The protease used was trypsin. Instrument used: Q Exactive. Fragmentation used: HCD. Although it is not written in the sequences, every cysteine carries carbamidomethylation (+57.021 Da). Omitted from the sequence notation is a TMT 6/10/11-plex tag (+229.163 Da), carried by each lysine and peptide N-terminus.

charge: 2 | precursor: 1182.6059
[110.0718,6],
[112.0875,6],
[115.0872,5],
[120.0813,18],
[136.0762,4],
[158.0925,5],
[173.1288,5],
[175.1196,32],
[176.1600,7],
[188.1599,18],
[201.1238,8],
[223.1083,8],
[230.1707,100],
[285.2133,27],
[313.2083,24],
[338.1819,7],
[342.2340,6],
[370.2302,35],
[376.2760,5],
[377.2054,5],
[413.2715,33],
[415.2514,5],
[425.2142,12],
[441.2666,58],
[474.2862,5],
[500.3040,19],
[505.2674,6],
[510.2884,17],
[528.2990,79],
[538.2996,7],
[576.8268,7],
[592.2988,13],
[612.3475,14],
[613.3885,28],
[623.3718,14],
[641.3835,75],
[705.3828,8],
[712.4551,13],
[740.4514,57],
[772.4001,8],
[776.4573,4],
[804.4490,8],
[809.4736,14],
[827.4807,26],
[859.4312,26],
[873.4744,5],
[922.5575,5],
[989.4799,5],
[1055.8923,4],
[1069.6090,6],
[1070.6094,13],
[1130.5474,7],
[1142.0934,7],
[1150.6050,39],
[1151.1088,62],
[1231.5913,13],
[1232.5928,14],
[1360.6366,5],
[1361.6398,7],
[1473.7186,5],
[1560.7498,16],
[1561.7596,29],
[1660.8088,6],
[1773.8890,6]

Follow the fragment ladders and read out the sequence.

The precursor at m/z 1182.6059 with charge 2+ has a neutral mass of 2363.197 Da.

Series: y; read from: C-terminus; start: water plus a proton (19.018):
y1 175.1196: +156.1018 = R
y2 338.1819: +163.0623 = Y
y3 425.2142: +87.0323 = S
y4 538.2996: +113.0854 = L/I
y6 772.4001: +234.1005 = maybe A + Y, or F + S, or H + P; order not shown
y7 859.4312: +87.0311 = S
y? 1130.5474: +271.1162 = maybe D + R; order not shown
y? 1231.5913: +101.0439 = T
y? 1360.6366: +129.0453 = E
y? 1473.7186: +113.0820 = L/I
y? 1560.7498: +87.0312 = S
Subtracting the last y ion from MH+: 803.45 = an unread stretch

Reading from the N-terminal end, the b series starts at a proton (1.007):
b1 377.2054: +376.1981 = M(+15.99) with the terminal +229.16
b? 505.2674: +128.0620 = maybe Q, or A + G; order not shown
b? 592.2988: +87.0314 = S
b? 705.3828: +113.0840 = L/I
b? 804.4490: +99.0662 = V

These singly charged ions give only part of the sequence: M[Oxidation]<128.0620>SLVSLET<271.1162>S<234.1005>LSYR. Leu and Ile weigh the same, so both are written L.

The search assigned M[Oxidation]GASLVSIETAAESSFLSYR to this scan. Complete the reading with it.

128.0620 = GA (calculated 128.059)
271.1162 = AAE (calculated 271.117)
234.1005 = SF (calculated 234.100)
The peptide's calculated mass is 2363.188 Da.

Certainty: firm, 99%
Ion assignments: 112.09 [R-NH3 immonium], 120.08 [F immonium], 136.08 [Y immonium], 158.09 [y1-NH3], 175.12 [y1], 230.17 [intact tag], 338.18 [y2], 370.23 [b2-CH4SO], 377.21 [b1], 425.21 [y3], 441.27 [b3-CH4SO], 505.27 [b3], 528.30 [b4-CH4SO], 538.30 [y4], 592.30 [b4], 641.38 [b5-CH4SO], 705.38 [b5], 740.45 [b6-CH4SO], 772.40 [y6], 776.46 [a6], 804.45 [b6], 827.48 [b7-CH4SO], 859.43 [y7], 873.47 [b7-H2O], 1069.61 [b9-CH4SO], 1130.55 [y10], 1150.61 [parent-CH4SO^2+], 1151.11 [parent-CH4SO^2+ isotope], 1231.59 [y11], 1232.59 [y11 isotope], 1360.64 [y12], 1361.64 [y12 isotope], 1473.72 [y13], 1560.75 [y14], 1561.76 [y14 isotope]